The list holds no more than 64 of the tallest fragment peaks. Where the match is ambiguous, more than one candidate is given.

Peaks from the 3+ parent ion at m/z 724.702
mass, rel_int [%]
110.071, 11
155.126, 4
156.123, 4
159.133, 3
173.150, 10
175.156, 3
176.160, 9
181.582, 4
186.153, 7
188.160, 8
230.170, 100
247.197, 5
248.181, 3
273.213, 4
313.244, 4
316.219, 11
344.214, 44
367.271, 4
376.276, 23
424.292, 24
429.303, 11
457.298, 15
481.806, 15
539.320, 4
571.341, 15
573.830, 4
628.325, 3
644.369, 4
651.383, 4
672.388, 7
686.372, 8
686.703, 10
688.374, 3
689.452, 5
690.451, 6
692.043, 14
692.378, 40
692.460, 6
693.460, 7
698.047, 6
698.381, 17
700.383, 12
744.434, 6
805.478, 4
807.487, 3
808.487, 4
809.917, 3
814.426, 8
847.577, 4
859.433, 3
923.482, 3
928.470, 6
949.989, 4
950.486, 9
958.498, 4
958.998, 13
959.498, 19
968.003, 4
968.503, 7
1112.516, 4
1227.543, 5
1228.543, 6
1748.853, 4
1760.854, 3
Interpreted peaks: 230.17: intact tag; 316.22: a1; 344.21: b1; 367.27: y2++; 376.28: y1; 424.29: y3++; 429.30: a2; 457.30: b2; 481.81: y4++; 539.32: y5++; 571.34: b3; 573.83: y6-H3PO4++; 672.39: a4; 692.04: prec-H3PO4+++; 700.38: b4; 814.43: b5; 847.58: y3; 928.47: b6; 1112.52: b8-H3PO4; 1227.54: b9-H3PO4; 1228.54: b9-H3PO4 iso1
Best match: [TMT6plex]-NLNENNS[Phospho]DDNK[TMT6plex]K[TMT6plex] (near certain, 99%)
PTMs: a TMT 6/10/11-plex tag on the N-terminus, phosphorylation on S7, a TMT 6/10/11-plex tag on K11 and a TMT 6/10/11-plex tag on K12; Chemical formula: C78[13C]12H150N22[15N]3O34P; Calculated mass: 2171.0828 Da; Bond coverage: 11 of 11; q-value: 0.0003; From protein: 1-phosphatidylinositol 4-kinase (PF3D7_0509800, Q8I406); Taxon: Plasmodium falciparum; Neutral mass: 2171.084 Da

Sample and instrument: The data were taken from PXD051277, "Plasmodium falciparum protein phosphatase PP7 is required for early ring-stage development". Organism(s): Plasmodium falciparum 3D7. Protein cleavage by trypsin. The mass spectrometer used was Orbitrap Eclipse, with HCD as the fragmentation method.